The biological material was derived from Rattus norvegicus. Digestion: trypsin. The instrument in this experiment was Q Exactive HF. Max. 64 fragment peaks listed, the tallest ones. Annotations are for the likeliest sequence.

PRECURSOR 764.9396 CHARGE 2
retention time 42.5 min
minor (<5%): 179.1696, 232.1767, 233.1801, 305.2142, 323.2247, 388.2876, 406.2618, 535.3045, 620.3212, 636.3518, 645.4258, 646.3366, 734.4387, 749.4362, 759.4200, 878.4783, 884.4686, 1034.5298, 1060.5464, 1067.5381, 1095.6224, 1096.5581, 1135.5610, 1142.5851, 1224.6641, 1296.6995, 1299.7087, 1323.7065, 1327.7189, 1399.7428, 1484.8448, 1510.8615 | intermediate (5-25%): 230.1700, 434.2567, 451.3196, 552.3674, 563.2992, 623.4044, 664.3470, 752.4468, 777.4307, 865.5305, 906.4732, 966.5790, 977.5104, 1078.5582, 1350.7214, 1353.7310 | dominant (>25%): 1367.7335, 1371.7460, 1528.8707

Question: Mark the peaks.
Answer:
| m/z | ion |
|---|---|
| 451.3196 | y1 |
| 552.3674 | y2 |
| 623.4044 | y3 |
| 752.4468 | y4 |
| 865.5305 | y5 |
| 966.5790 | y6 |
| 1095.6224 | y7 |
| 434.2567 | b1 |
| 563.2992 | b2 |
| 664.3470 | b3 |
| 777.4307 | b4 |
| 906.4732 | b5 |
| 977.5104 | b6 |
| 1078.5582 | b7 |
| 734.4387 | y4-18 |
| 646.3366 | b3-18 |
| 759.4200 | b4-18 |
| 1060.5464 | b7-18 |
| 406.2618 | a1 |
| 535.3045 | a2 |
| 636.3518 | a3 |
| 749.4362 | a4 |
| 878.4783 | a5 |
| 1528.8707 | precursor |
| 305.2142 | cleaved tag |

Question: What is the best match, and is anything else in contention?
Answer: [TMTpro]-EETIEATK[TMTpro] (confidence 0.99)

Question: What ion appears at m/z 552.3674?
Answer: m/z 552.3674, ion y2, the last 2 residues (TK), charge 1+.